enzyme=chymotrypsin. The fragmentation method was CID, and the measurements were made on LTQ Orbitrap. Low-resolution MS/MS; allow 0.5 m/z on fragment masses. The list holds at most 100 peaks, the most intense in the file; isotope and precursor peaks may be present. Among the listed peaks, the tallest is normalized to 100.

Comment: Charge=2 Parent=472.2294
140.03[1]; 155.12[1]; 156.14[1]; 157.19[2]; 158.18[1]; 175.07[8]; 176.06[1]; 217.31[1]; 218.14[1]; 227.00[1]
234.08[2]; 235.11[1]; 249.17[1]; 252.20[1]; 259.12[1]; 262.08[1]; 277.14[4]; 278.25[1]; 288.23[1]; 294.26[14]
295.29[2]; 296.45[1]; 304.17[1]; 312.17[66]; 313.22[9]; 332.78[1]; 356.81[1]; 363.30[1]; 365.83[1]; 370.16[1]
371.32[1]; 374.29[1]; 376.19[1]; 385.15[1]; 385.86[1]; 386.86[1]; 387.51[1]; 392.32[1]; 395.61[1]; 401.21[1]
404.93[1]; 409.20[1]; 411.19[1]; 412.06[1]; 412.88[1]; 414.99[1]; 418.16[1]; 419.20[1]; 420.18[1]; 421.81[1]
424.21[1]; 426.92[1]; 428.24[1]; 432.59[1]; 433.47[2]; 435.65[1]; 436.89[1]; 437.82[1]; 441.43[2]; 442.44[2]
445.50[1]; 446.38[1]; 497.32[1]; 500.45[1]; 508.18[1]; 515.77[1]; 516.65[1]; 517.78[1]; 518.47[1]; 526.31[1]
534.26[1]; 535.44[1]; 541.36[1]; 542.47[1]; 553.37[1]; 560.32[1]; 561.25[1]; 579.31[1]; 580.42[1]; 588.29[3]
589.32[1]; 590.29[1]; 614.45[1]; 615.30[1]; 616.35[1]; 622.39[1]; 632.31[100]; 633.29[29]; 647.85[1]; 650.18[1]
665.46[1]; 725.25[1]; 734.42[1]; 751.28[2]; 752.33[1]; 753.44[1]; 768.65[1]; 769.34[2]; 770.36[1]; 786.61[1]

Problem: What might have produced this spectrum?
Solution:
1) TC[+57.0215]RVDHR [0.99]

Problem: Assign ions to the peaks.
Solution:
175.07 y1
312.17 y2
632.31 b5
769.34 b6
294.26 y2-H2O
633.29 b5 isotope
770.36 b6 isotope

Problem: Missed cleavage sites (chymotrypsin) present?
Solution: It has none.

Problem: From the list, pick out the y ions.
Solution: y1 and y2.